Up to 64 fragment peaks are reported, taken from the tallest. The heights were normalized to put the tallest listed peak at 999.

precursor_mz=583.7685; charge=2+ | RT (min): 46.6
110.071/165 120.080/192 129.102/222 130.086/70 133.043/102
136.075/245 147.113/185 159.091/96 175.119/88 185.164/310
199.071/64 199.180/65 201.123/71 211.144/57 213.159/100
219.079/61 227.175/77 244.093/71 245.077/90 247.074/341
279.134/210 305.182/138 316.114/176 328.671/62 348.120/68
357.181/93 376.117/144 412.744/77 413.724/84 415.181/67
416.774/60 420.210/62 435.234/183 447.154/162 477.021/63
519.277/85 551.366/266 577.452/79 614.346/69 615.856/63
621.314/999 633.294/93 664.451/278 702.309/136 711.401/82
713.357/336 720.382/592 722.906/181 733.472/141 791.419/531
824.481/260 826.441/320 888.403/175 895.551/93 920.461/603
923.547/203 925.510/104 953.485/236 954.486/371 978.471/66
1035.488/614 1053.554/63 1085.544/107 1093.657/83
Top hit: MDEAVWRPY
Match confidence: 99%
Mods: none; Chemical formula: C53H75N13O15S; Monoisotopic mass: 1165.5226 Da; Precursor error: -0.2 ppm; Source protein: Runt-related transcription factor 3 (RUNX3, Q13761); Location: 407-415; Neutral mass: 1165.522 Da
Ion assignments:
- Imm-Y, 136.075
- Imm-W, 159.091
- a2, 219.079
- int DE, 245.077
- b2, 247.074
- y2, 279.134
- int DEA, 316.114
- a3, 348.120
- b3, 376.117
- int DEAV, 415.181
- y3, 435.234
- b4, 447.154
- y4, 621.314
- y5, 720.382
- y6, 791.419
- b7, 888.403
- y7, 920.461
- y8, 1035.488

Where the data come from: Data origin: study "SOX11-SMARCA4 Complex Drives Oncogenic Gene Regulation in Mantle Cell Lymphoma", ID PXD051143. Derived from Homo sapiens. Experimental condition: strain: JVM2; material: nuclear protein extract; genotype: BioID2-SOX11 fusion; treatment: doxycycline 0.1 ug/mL and biotin 50 uM; time: 24 h; extract: streptavidin pull-down of biotinylated proteins. Digestion enzyme: trypsin. The instrument was Orbitrap Fusion Lumos, and the fragmentation method was HCD.